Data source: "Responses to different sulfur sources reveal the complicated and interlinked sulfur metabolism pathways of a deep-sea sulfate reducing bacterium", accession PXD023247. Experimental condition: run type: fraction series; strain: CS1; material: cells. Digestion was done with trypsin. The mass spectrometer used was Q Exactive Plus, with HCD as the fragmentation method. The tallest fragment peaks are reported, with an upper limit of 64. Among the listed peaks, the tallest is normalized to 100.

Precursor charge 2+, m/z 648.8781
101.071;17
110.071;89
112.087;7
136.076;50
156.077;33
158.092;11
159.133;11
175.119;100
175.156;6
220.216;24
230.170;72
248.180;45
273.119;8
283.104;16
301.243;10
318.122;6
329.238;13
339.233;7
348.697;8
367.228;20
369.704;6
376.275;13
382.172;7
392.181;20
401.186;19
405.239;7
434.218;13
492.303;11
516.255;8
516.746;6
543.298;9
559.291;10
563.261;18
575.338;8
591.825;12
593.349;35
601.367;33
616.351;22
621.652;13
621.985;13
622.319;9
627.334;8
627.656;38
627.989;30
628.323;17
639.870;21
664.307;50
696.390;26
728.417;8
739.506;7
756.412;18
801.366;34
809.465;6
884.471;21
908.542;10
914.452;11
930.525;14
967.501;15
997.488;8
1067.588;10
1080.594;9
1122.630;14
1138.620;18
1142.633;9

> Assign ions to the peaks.
175.119 -> y1+ | 110.071 -> H immonium | 230.170 -> whole tag | 601.367 -> y5+ | 696.390 -> b4+ | 639.870 -> p-H2O++ | 367.228 -> b1+ | 930.525 -> y8+ | 1122.630 -> b8+ | 158.092 -> y1-NH3+ | 908.542 -> b6+ | 273.119 -> y2-NH3+ | 348.697 -> b4++ | 339.233 -> a1+ | 112.087 -> R-NH3 immonium | 405.239 -> b5++ | 809.465 -> b5+

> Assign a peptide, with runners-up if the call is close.
[TMT6plex]-HTIDLVVDR [very high, 99%]
Probable second peptide in the scan: [TMT6plex]-VYTYQM[Oxidation]LHTEVC[Carbamidomethyl]R (3+), giving 434.218 -> y3+ | 492.303 -> b2+ | 563.261 -> y4+ | 593.349 -> b3+ | 664.307 -> y5+ | 756.412 -> b4+ | 801.366 -> y6+ | 884.471 -> b5+ | 914.452 -> y7+